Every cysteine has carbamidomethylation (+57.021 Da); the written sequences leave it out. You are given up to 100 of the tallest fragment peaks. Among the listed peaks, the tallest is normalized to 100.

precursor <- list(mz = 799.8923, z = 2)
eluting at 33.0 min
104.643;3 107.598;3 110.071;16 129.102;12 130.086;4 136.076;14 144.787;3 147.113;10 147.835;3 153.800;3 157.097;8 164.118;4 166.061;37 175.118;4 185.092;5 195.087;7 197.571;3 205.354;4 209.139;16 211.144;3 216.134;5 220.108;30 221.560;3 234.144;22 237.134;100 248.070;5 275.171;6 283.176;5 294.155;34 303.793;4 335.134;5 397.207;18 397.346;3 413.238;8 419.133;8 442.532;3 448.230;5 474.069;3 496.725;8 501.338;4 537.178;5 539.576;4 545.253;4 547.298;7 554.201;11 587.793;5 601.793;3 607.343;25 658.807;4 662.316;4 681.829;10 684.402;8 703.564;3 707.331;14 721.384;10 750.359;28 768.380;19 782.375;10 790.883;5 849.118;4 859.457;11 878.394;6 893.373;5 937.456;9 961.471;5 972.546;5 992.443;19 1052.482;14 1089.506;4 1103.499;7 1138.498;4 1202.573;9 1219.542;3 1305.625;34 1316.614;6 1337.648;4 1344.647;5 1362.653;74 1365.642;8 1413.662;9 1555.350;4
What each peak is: 110.071 imm(H), 129.102 y1-18, 130.086 y1-17, 136.076 imm(Y), 147.113 y1, 157.097 internal GV, 195.087 internal HG, 209.139 a2, 211.144 internal PL, 216.134 y2-18, 234.144 y2, 237.134 b2, 294.155 b3, 397.207 y3, 448.230 b5, 496.725 b10^2+, 545.253 b11^2+, 547.298 b6, 601.793 b12^2+, 607.343 y5, 681.829 y13^2+, 721.384 y6, 750.359 y14^2+, 790.883 parent-18^2+, 878.394 b9, 937.456 y8, 992.443 b10, 1052.482 y9, 1202.573 b12, 1305.625 y12, 1337.648 a13, 1344.647 y13-18, 1362.653 y13, 1365.642 b13
Ranked matches:
#1 VHGPGVDTDNPLYSK (very strong, 99%)
Molecular formula: C70H107N19O24
Monoisotopic mass: 1597.7736 Da
Precursor mass error: -2.2 ppm
Cleavages seen: 12 of 14
Precursor neutral mass: 1597.770 Da

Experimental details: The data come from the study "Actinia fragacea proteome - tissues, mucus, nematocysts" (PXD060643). Taxonomy: Actinia fragacea. Experimental condition: material: nematocysts; extract: SDT buffer protein extract, trypsin digest. Peptides were produced with trypsin as the protease. Spectra were acquired on Q Exactive HF.